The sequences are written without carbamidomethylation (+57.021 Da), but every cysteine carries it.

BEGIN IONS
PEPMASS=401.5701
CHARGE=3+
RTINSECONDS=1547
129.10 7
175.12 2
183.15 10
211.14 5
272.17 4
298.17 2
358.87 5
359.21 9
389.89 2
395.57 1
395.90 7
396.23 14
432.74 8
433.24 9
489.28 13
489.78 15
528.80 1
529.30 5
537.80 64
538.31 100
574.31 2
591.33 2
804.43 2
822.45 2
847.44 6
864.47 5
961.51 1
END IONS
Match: KPLSSVYRPR (confident, 99%)
Modifications: none | Formula: C54H91N17O14 | Error: -3.9 ppm | Share of listed intensity explained: 53% | Source protein: DNA-directed primase/polymerase protein (PRIMPOL, Q96LW4) | Residues: 22-31 | Observed mass: 1201.688 Da | Residues whose order the peaks leave open: S4-V6, Y7-R8
Assigned peaks:
175.12	y1
183.15	internal-PL-CO
211.14	internal-PL
272.17	y2
298.17	b6-NH3 2+
358.87	y9 3+
395.57	parent-H2O 3+
395.90	parent-NH3 3+
432.74	y7 2+
433.24	y7 2+ isotope
489.28	y8 2+
489.78	y8 2+ isotope
528.80	y9-H2O 2+
537.80	y9 2+
574.31	y4-NH3
591.33	y4
847.44	y7-NH3
864.47	y7

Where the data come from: The sample was sourced from Homo sapiens. Proteolysis: trypsin. Dissociation method: HCD.